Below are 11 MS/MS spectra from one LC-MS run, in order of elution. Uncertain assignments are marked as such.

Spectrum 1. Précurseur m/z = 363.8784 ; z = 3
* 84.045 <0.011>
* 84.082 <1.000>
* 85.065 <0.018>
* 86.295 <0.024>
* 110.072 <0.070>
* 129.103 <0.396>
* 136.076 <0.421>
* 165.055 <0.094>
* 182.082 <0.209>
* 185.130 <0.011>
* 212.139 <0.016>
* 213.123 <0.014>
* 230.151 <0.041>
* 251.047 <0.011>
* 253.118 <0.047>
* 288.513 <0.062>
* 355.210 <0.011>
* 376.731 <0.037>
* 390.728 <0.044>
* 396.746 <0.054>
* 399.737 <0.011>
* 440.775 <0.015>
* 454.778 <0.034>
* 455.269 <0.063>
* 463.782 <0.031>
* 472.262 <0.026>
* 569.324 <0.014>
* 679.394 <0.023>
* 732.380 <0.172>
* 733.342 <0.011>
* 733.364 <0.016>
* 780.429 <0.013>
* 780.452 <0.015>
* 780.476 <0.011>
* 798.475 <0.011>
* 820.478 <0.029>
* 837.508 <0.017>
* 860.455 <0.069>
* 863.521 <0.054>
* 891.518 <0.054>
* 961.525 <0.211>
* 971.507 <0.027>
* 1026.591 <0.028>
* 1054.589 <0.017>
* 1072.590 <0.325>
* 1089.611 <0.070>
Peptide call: KTKSVRHAY (99%)
Elemental formula: C48H80N16O13
Calculated mass: 1088.6091 Da
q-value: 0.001
Protein's organism: Homo sapiens
Residues whose order the peaks leave open: S4-H7
Fragment annotation: 182.08 y1, 253.12 y2, 732.38 y6, 961.53 y8, 230.15 b2, 837.51 b7, 454.78 b8++, 472.26 y8-H2O++, 212.14 b2-H2O, 213.12 b2-NH3, 820.48 b7-NH3, 891.52 b8-NH3, 84.08 immonium K-NH3, 110.07 immonium H, 136.08 immonium Y

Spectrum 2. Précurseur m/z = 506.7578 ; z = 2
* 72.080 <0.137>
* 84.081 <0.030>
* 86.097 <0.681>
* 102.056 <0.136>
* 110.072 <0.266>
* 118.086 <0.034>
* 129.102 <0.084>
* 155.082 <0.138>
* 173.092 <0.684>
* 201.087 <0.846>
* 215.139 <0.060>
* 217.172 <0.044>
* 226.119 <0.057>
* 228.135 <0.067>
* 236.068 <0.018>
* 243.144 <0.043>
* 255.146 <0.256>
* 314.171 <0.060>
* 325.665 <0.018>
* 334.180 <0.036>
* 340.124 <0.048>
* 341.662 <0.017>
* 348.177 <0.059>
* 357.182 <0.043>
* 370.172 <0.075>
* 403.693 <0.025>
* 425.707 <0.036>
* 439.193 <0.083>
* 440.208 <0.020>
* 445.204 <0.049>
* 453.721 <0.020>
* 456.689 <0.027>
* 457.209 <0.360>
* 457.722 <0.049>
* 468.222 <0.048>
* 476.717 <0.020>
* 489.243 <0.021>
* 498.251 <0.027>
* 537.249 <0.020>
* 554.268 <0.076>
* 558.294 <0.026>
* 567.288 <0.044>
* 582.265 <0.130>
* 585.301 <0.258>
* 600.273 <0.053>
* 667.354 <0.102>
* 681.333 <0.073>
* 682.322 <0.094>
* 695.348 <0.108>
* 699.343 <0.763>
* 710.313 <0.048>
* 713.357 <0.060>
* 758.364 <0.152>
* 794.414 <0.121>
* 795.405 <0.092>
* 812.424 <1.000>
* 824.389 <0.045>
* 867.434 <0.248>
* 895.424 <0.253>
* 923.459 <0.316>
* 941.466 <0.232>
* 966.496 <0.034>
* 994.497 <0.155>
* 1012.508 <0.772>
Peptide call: AEINKSDHV (99%)
Elemental formula: C42H69N13O16
Calculated mass: 1011.4985 Da
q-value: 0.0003
Protein's organism: Homo sapiens
Residues whose order the peaks leave open: none
Fragment annotation: 118.09 y1, 255.15 y2, 370.17 y3, 457.21 y4, 585.30 y5, 699.34 y6, 812.42 y7, 941.47 y8, 201.09 b2, 314.17 b3, 758.36 b7, 895.42 b8, 439.19 y4-H2O, 567.29 y5-H2O, 681.33 y6-H2O, 682.32 y6-NH3, 341.66 y6-NH3++, 794.41 y7-H2O, 795.41 y7-NH3, 923.46 y8-H2O, 173.09 a2, 867.43 a8, 498.25 precursor-NH3++, 1012.51 precursor, 228.14 int(IN), 243.14 int(NK), 340.12 int(SDH), 445.20 int(NKSD), 468.22 int(KSDH), 72.08 immonium V, 84.08 immonium K-NH3, 86.10 immonium L/I, 102.06 immonium E, 110.07 immonium H

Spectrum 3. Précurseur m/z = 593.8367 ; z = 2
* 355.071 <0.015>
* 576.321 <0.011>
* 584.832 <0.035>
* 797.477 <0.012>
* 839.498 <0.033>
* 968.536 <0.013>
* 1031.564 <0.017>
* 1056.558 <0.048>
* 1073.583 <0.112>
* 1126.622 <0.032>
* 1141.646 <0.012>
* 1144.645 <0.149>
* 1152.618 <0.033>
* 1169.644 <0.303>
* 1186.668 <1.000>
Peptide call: no confident match

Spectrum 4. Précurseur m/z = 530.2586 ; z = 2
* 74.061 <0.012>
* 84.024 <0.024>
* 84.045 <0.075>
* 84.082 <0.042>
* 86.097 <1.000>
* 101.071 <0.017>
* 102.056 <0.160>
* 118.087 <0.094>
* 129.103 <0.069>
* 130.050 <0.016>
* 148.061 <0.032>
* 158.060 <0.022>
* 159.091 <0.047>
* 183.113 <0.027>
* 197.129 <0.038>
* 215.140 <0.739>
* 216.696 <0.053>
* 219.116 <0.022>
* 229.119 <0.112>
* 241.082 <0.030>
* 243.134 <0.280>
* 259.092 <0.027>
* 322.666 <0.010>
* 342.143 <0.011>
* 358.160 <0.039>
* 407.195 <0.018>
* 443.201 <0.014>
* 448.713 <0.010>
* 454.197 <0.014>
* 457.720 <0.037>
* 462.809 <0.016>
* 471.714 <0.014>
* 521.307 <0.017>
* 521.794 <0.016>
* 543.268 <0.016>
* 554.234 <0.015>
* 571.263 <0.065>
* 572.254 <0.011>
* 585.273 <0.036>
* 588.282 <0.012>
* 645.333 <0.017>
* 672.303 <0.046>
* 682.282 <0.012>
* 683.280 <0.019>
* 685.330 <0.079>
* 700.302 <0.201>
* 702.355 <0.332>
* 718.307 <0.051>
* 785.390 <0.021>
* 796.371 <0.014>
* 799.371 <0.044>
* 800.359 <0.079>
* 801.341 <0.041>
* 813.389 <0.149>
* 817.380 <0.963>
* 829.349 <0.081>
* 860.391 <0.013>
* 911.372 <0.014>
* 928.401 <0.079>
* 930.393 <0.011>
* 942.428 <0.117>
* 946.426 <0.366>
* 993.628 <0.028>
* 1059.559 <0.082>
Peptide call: LEDGRNQEV (99%)
Elemental formula: C42H70N14O18
Calculated mass: 1058.4993 Da
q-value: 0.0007
Protein's organism: Homo sapiens
Residues whose order the peaks leave open: R5-N6
Fragment annotation: 118.09 y1, 645.33 y5, 702.36 y6, 817.38 y7, 946.43 y8, 243.13 b2, 358.16 b3, 685.33 b6, 813.39 b7, 407.20 b7++, 942.43 b8, 471.71 b8++, 229.12 y2-H2O, 799.37 y7-H2O, 800.36 y7-NH3, 215.14 a2, 785.39 a7, 443.20 int(DGRN), 84.05 immonium E-H2O, 86.10 immonium L/I, 101.07 immonium Q, 102.06 immonium E

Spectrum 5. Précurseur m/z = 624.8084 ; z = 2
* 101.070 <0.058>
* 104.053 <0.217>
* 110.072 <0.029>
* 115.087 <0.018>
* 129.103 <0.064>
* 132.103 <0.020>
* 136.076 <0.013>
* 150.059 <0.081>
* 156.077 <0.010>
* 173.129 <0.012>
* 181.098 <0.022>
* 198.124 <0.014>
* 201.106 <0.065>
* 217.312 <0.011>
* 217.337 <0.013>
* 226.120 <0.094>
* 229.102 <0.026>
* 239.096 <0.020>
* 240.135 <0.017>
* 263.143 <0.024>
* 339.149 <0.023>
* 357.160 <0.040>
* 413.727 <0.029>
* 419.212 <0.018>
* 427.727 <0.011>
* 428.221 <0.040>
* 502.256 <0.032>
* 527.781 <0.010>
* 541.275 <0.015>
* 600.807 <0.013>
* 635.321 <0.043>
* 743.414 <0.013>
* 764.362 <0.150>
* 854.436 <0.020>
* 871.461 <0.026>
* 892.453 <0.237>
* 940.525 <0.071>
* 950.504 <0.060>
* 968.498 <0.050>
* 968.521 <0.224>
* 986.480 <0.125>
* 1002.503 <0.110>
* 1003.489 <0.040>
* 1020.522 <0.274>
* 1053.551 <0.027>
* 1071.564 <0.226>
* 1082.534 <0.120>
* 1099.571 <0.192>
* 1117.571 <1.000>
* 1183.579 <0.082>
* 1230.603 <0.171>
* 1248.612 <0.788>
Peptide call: MPQKERESIM (99%)
Elemental formula: C51H89N15O17S2
Calculated mass: 1247.6002 Da
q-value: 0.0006
Protein's organism: Homo sapiens
Residues whose order the peaks leave open: R6-S8
Fragment annotation: 150.06 y1, 263.14 y2, 635.32 y5, 764.36 y6, 892.45 y7, 1020.52 y8, 1117.57 y9, 229.10 b2, 357.16 b3, 986.48 b8, 1099.57 b9, 1002.50 y8-H2O, 1003.49 y8-NH3, 502.26 y8-NH3++, 339.15 b3-H2O, 1082.53 b9-NH3, 541.28 b9-H2O++, 201.11 a2, 1071.56 a9, 1248.61 precursor, 198.12 int(PQ-CO), 226.12 int(PQ), 101.07 immonium Q, 104.05 immonium M

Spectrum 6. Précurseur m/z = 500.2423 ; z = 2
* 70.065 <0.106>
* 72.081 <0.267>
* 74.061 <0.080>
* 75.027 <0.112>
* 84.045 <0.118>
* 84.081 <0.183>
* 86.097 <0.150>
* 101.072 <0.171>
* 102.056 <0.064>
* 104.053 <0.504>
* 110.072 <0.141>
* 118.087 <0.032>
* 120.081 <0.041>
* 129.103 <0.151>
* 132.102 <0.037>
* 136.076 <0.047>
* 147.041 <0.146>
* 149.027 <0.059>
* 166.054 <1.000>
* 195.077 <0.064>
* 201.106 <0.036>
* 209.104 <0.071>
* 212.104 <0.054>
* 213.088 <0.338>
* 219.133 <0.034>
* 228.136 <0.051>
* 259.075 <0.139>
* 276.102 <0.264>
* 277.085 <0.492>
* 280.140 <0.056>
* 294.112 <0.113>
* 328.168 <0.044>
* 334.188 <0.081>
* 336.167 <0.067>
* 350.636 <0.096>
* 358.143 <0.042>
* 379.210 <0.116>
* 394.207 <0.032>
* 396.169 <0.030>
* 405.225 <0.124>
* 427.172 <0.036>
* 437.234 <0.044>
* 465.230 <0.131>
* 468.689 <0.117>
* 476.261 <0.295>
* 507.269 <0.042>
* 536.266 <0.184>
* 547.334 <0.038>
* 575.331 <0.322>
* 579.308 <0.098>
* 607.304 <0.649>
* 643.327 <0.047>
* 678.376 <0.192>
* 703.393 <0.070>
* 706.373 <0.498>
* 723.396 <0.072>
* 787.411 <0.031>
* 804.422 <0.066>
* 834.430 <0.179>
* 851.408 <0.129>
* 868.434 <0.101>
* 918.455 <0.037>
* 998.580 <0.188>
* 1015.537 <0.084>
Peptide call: MPVHAAVQM[Oxidation] (99%)
Elemental formula: C42H70N12O12S2
Calculated mass: 998.4678 Da
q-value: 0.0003
Protein's organism: Homo sapiens
Residues whose order the peaks leave open: P2-V3
Fragment annotation: 166.05 y1, 294.11 y2, 868.43 y8, 328.17 b3, 465.23 b4, 536.27 b5, 607.30 b6, 706.37 b7, 834.43 b8, 102.06 y1-CH4SO, 276.10 y2-H2O, 277.09 y2-NH3, 851.41 y8-NH3, 201.11 a2, 437.23 a4, 579.31 a6, 678.38 a7, 209.10 int(HA), 228.14 int(VQ), 280.14 int(HAA), 334.19 int(PVH), 379.21 int(VHAA), 405.23 int(PVHA), 476.26 int(PVHAA), 575.33 int(PVHAAV), 70.07 immonium P, 72.08 immonium V, 84.05 immonium Q-NH3, 101.07 immonium Q, 104.05 immonium M, 110.07 immonium H

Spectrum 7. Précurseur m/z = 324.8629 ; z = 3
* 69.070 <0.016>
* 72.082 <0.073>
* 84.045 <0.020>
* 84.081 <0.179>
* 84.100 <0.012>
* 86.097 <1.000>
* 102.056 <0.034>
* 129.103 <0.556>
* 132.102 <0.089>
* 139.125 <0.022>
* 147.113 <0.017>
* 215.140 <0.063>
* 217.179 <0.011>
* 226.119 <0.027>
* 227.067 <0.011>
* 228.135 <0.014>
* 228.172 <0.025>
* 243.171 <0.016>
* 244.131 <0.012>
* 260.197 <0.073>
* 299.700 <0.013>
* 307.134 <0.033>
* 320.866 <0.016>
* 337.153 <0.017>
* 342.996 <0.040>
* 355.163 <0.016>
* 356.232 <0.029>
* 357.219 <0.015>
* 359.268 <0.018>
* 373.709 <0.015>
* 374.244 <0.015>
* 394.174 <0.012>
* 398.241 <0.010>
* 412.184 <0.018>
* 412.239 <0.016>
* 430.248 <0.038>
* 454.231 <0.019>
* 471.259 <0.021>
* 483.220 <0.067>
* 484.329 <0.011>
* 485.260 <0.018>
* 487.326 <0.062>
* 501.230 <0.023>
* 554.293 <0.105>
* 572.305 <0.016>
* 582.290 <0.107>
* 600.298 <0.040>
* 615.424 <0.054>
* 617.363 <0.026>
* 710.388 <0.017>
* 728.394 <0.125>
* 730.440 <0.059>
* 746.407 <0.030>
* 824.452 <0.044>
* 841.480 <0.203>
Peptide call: LLEDKNKL (90%); alternatively LEDKNKLI (5%)
Elemental formula: C43H77N11O14
Calculated mass: 971.5651 Da
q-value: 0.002
Protein's organism: Homo sapiens
Residues whose order the peaks leave open: D4-K5
Fragment annotation (best match): 132.10 y1, 260.20 y2, 374.24 y3, 617.36 y5, 746.41 y6, 373.71 y6++, 430.25 y7++, 841.48 b7, 243.17 y2-NH3, 356.23 y3-H2O, 484.33 y4-H2O, 728.39 y6-H2O, 824.45 b7-NH3, 412.24 b7-H2O++, 244.13 int(DK), 84.05 immonium E-H2O, 84.08 immonium K-NH3, 86.10 immonium L/I, 102.06 immonium E

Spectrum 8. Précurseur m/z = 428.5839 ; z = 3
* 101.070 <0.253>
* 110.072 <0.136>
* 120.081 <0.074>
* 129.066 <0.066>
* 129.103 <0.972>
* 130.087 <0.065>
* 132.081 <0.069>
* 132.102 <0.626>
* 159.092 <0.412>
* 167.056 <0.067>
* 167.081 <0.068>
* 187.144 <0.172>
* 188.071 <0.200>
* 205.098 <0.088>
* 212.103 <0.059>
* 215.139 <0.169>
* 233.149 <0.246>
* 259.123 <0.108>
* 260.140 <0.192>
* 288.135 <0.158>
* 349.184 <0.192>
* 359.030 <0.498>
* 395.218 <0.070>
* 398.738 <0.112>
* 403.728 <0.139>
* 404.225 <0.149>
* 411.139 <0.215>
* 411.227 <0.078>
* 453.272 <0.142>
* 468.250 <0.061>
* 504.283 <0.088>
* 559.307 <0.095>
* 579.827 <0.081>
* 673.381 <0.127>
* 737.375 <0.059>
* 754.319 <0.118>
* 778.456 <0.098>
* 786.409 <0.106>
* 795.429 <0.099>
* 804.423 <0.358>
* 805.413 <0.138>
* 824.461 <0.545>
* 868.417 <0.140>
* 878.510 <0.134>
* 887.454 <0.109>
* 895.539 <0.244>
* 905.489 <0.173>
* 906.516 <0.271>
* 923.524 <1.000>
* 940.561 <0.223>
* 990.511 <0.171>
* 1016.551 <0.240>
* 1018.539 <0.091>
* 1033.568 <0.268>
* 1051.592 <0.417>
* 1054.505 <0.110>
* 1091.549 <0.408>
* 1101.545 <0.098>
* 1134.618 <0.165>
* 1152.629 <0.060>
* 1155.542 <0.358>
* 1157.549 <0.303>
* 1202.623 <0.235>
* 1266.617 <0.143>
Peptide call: KTKDHTLVQTI (90%)
Elemental formula: C56H98N16O18
Calculated mass: 1282.7245 Da
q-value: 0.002
Protein's organism: Homo sapiens
Residues whose order the peaks leave open: K1-L7
Fragment annotation: 132.10 y1, 233.15 y2, 824.46 b7, 923.52 b8, 1051.59 b9, 1152.63 b10, 215.14 y2-H2O, 403.73 b7-H2O++, 404.23 b7-NH3++, 906.52 b8-NH3, 453.27 b8-H2O++, 1033.57 b9-H2O, 1134.62 b10-H2O, 895.54 a8, 101.07 immonium Q, 110.07 immonium H

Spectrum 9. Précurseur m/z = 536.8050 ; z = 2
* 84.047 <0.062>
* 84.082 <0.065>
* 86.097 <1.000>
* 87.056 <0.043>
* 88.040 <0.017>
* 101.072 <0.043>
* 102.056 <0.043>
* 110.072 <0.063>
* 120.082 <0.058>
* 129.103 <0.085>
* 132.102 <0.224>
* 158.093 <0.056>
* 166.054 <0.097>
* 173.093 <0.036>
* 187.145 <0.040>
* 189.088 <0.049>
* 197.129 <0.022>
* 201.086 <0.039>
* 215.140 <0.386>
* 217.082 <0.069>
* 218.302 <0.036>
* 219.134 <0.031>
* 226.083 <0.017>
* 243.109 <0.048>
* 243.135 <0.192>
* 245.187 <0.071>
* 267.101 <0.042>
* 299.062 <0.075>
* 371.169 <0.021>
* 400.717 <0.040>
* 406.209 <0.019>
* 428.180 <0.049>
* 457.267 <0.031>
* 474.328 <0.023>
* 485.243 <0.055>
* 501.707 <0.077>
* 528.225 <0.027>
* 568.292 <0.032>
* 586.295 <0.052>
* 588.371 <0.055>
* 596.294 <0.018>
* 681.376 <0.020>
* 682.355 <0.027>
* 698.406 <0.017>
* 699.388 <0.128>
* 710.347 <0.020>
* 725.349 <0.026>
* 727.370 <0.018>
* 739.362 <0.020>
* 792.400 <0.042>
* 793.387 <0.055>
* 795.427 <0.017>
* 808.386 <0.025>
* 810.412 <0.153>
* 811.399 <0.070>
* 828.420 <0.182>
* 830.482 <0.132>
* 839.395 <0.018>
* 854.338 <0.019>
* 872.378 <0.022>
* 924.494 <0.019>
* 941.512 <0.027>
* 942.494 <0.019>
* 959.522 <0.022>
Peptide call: LENQNKTLI (99%)
Elemental formula: C46H81N13O16
Calculated mass: 1071.5924 Da
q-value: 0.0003
Residues whose order the peaks leave open: N3-Q4
Fragment annotation: 132.10 y1, 245.19 y2, 474.33 y4, 588.37 y5, 830.48 y7, 959.52 y8, 243.14 b2, 485.24 b4, 727.37 b6, 828.42 b7, 941.51 b8, 698.41 y6-H2O, 942.49 y8-NH3, 710.35 b6-NH3, 810.41 b7-H2O, 811.40 b7-NH3, 406.21 b7-NH3++, 924.49 b8-NH3, 215.14 a2, 243.11 int(NQ), 84.08 immonium K-NH3, 86.10 immonium L/I, 87.06 immonium N, 101.07 immonium Q, 102.06 immonium E

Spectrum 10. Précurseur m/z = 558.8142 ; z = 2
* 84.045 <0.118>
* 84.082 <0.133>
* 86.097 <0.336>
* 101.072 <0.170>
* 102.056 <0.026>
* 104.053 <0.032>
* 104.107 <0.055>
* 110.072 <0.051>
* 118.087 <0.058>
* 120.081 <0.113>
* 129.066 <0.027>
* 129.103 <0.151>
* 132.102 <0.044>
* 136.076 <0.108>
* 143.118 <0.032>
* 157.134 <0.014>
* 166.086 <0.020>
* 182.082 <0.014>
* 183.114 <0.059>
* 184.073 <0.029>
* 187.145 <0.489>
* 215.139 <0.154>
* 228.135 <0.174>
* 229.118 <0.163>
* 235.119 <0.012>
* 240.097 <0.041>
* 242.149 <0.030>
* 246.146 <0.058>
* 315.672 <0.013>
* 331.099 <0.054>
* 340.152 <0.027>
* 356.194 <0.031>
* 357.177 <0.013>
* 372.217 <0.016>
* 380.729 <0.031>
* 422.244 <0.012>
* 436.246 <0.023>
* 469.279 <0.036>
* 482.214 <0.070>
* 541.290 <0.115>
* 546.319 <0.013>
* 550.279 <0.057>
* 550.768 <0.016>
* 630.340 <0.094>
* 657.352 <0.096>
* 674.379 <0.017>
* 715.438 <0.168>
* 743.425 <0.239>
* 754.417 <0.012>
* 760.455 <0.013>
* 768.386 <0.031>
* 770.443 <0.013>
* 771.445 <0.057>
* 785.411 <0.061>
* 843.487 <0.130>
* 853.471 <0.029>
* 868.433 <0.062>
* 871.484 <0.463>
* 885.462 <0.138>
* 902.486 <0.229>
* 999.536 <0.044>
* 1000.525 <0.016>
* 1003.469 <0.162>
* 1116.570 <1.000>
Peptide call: TLMRQLQQV (99%)
Elemental formula: C47H85N15O14S
Calculated mass: 1115.6121 Da
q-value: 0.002
Protein's organism: Homo sapiens
Residues whose order the peaks leave open: T1-L2, R4-Q5
Fragment annotation: 118.09 y1, 246.15 y2, 771.45 y6, 902.49 y7, 215.14 b2, 630.34 b5, 315.67 b5++, 743.43 b6, 372.22 b6++, 871.48 b7, 436.25 b7++, 999.54 b8, 228.14 y2-H2O, 229.12 y2-NH3, 356.19 y3-H2O, 357.18 y3-NH3, 469.28 y4-H2O, 754.42 y6-NH3, 885.46 y7-NH3, 853.47 b7-H2O, 187.15 a2, 843.49 a7, 242.15 int(QL), 84.05 immonium Q-NH3, 86.10 immonium L/I, 101.07 immonium Q, 104.05 immonium M

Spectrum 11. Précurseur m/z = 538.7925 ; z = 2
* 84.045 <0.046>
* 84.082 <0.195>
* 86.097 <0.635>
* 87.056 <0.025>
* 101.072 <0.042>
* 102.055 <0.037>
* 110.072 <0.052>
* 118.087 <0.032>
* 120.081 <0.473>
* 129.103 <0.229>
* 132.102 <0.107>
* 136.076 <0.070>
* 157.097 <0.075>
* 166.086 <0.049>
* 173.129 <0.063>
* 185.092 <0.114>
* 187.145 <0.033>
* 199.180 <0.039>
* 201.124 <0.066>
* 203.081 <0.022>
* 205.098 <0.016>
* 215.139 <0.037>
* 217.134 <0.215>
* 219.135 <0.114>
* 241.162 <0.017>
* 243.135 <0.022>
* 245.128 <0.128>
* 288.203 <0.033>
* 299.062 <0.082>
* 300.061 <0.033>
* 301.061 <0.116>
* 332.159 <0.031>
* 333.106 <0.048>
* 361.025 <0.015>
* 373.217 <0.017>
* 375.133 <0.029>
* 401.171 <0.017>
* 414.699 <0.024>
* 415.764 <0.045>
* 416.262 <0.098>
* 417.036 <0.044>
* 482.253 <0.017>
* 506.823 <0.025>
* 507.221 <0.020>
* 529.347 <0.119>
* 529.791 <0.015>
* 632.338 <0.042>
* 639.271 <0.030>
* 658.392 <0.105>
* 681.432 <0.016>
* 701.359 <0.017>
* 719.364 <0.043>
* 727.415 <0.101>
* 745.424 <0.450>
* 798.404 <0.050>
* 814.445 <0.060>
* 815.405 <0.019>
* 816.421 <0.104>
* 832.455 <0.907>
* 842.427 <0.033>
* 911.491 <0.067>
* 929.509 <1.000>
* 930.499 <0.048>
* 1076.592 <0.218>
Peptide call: FPSSEIQRL (99%)
Elemental formula: C48H77N13O15
Calculated mass: 1075.5662 Da
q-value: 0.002
Protein's organism: Homo sapiens
Residues whose order the peaks leave open: none
Fragment annotation: 132.10 y1, 288.20 y2, 416.26 y3, 529.35 y4, 658.39 y5, 745.42 y6, 373.22 y6++, 832.46 y7, 929.51 y8, 245.13 b2, 332.16 b3, 727.42 y6-H2O, 814.45 y7-H2O, 911.49 y8-H2O, 217.13 a2, 529.79 precursor-H2O++, 157.10 int(PS-CO), 185.09 int(PS), 215.14 int(EI-CO), 243.14 int(EI), 84.05 immonium E-H2O, 86.10 immonium L/I, 101.07 immonium Q, 102.06 immonium E, 120.08 immonium F

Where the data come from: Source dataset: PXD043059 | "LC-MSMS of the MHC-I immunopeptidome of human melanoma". Species sampled: Homo sapiens. Experimental condition: extract: MHC class I immunoprecipitated peptides. No protease digestion was performed before the peptides were measured. The instrument was orbitrap.